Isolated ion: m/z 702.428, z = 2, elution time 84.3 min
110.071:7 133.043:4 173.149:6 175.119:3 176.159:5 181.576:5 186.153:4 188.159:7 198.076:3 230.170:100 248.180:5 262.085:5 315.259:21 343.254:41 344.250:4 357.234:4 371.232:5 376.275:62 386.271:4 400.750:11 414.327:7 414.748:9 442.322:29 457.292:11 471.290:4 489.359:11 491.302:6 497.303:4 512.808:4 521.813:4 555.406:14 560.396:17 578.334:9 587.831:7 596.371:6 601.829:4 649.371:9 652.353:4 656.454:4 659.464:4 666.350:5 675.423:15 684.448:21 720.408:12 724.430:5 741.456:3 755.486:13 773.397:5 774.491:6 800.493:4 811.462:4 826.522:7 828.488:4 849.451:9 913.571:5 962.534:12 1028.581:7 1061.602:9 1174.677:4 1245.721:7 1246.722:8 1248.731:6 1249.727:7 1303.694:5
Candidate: (+229.16)-LVLEAASDK(+229.16) [99%]
Chemical formula: C57[13C]8H112N12[15N]2O19
Theoretical neutral mass: 1402.8437 Da
Intensity explained: 60%
Backbone bonds with an ion: 8 of 8
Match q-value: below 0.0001
Protein: Calmin (Clmn, Q8C5W0)
Observed mass: 1402.841 Da
Fragment ions:
230.170: tag ion
376.275: y1
343.254: b1
442.322: b2
684.448: b4
315.259: a1
555.406: b3
755.486: b5
720.408: y5
962.534: y7
1061.602: y8
578.334: y3
849.451: y6
649.371: y4
826.522: b6
1028.581: b8
414.327: a2
491.302: y2
656.454: a4

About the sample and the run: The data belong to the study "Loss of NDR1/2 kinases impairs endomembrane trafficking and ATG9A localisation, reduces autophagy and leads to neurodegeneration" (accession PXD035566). The origin of the sample is Mus musculus. Protease: trypsin. Setup: Orbitrap Eclipse, HCD.